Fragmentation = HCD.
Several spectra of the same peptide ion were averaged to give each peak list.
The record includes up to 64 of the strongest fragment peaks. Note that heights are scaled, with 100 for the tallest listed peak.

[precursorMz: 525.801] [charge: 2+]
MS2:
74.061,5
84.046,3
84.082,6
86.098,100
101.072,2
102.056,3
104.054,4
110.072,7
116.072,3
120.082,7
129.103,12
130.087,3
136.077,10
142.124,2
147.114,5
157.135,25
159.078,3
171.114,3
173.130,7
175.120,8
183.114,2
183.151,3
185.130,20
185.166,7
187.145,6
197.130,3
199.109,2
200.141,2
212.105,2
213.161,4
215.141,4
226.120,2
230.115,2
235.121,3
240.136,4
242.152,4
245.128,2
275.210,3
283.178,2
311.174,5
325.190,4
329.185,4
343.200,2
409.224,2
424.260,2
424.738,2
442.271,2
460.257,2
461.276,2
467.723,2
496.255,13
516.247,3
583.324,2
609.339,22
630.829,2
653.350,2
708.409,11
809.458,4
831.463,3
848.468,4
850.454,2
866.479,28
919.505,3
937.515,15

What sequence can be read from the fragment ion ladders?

Given a precursor m/z of 525.801 and a charge of 2+, the neutral mass equals 1049.587 Da.

y-ion ladder, read starting at the C-terminus, from H2O plus a proton (19.018):
y1 175.120: +156.102 = R
y3 409.224: +234.104 = a gap that fits A + Y, or F + S, or H + P (order open)
y4 496.255: +87.031 = S
y5 609.339: +113.084 = L/I
y6 708.409: +99.070 = V
y7 809.458: +101.049 = T
y8 866.479: +57.021 = G
y9 937.515: +71.036 = A
MH+ - last y ion: 113.08 = L/I

b series read N-terminus first; origin at a proton (1.007):
b2 185.130: +184.123 = a gap that fits A + L/I (order open)
b3 242.152: +57.022 = G
b4 343.200: +101.048 = T
b5 442.271: +99.071 = V

These singly charged ions give only part of the sequence: LAGTVLS<gap 234.104>R. Mass does not tell L from I, so L stands for either.

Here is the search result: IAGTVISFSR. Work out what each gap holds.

The gap of 234.104 is FS, calculated 234.100.
Peptide mass: 1049.587 Da (calculated).

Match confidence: very high, 99%
Assigned peaks: 74.061 (immonium T); 86.098 (immonium L/I); 120.082 (immonium F); 157.135 (a2); 159.078 (int(GT)); 175.120 (y1); 185.130 (b2); 185.166 (int(VI-28)); 212.105 (int(AGT-18)); 213.161 (int(VI)); 230.115 (int(AGT)); 242.152 (b3); 245.128 (y2-17); 325.190 (b4-18); 329.185 (int(AGTV)); 343.200 (b4); 409.224 (y3); 424.260 (b5-18); 424.738 (y8-18(2+)); 442.271 (b5); 460.257 (y9-18(2+)); 496.255 (y4); 609.339 (y5); 708.409 (y6); 809.458 (y7); 848.468 (y8-18); 866.479 (y8); 919.505 (y9-18); 937.515 (y9)